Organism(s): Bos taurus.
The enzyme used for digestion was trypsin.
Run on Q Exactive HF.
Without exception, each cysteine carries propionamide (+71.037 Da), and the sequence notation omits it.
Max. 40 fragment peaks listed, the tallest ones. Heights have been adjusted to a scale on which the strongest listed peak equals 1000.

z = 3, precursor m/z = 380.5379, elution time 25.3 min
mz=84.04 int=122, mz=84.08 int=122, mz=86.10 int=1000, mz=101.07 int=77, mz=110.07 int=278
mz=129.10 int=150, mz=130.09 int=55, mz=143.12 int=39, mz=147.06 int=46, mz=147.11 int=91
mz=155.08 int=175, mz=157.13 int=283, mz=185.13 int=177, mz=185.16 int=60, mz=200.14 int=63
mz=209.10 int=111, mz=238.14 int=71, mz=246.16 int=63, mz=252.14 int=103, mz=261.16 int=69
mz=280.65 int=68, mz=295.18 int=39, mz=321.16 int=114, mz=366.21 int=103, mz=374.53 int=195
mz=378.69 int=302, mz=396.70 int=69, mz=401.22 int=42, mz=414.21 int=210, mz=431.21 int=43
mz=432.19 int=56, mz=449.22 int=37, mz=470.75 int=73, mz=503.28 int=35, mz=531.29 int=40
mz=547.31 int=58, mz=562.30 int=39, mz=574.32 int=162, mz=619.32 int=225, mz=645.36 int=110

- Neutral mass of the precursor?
  Neutral mass: 1138.592 Da; formula: (m/z − 1.00728) × 3.

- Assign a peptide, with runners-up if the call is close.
  - QALAHGLQCK	almost certain, 99%

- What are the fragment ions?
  {"147.11": "y1", "321.16": "y2", "449.22": "y3", "562.30": "y4", "619.32": "y5", "378.69": "y6(2+)", "414.21": "y7(2+)", "470.75": "y8(2+)", "129.10": "y1-H2O", "130.09": "y1-NH3", "431.21": "y3-H2O", "432.19": "y3-NH3", "295.18": "b3-H2O", "366.21": "b4-H2O", "252.14": "b5-H2O(2+)", "280.65": "b6-H2O(2+)", "401.22": "b8-H2O(2+)", "101.07": "a1", "374.53": "parent-H2O(3+)", "157.13": "internal AL-CO", "185.13": "internal AL", "209.10": "internal AH", "84.04": "Q-NH3 immonium", "84.08": "K-NH3 immonium", "86.10": "L/I immonium", "110.07": "H immonium"}

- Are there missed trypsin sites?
  None.